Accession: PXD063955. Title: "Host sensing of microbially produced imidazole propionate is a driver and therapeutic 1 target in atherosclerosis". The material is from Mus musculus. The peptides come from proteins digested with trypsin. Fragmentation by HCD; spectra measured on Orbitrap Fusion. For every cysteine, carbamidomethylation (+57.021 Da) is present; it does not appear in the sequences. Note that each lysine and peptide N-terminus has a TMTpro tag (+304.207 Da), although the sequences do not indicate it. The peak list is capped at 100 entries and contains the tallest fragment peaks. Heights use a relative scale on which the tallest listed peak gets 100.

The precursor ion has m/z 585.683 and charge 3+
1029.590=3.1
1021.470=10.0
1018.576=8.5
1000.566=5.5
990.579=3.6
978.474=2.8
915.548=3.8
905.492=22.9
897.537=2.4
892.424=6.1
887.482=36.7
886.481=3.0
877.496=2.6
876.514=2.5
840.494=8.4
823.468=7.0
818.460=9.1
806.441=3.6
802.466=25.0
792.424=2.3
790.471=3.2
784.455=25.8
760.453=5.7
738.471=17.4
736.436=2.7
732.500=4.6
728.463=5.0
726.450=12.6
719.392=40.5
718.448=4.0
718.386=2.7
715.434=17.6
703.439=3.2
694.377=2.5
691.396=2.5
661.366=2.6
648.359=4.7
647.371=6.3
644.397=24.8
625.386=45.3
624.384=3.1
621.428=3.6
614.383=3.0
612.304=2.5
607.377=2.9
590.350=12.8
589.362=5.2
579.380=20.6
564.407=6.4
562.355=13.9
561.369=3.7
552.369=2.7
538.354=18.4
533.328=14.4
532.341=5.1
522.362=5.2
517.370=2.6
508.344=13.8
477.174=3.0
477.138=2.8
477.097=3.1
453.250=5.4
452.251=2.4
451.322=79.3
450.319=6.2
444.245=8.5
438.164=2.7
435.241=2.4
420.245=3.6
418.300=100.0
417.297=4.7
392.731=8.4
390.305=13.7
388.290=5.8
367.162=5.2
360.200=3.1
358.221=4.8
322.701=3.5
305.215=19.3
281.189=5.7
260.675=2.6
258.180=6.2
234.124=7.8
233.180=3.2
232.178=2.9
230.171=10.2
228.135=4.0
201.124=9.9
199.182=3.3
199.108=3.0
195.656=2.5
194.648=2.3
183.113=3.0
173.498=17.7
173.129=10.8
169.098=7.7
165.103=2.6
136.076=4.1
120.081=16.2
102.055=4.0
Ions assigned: 451.322 [y1], 579.380 [y2], 726.450 [y3], 840.494 [y4], 418.300 [b1], 644.397 [b3], 715.434 [b4], 802.466 [b5], 915.548 [b6], 1029.590 [b7], 561.369 [y2-H2O], 562.355 [y2-NH3], 823.468 [y4-NH3], 784.455 [b5-H2O], 897.537 [b6-H2O], 390.305 [a1], 612.304 [internal-PEASLN], 102.055 [imm(E)], 120.081 [imm(F)], 305.215 [cleaved tag]
Peptide matches:
#1 IPEASLNFQK, near certain
Mods: only the fixed ones
Theoretical neutral mass: 1754.0224 Da
Species: Mus musculus
Order taken from the database: P2-E3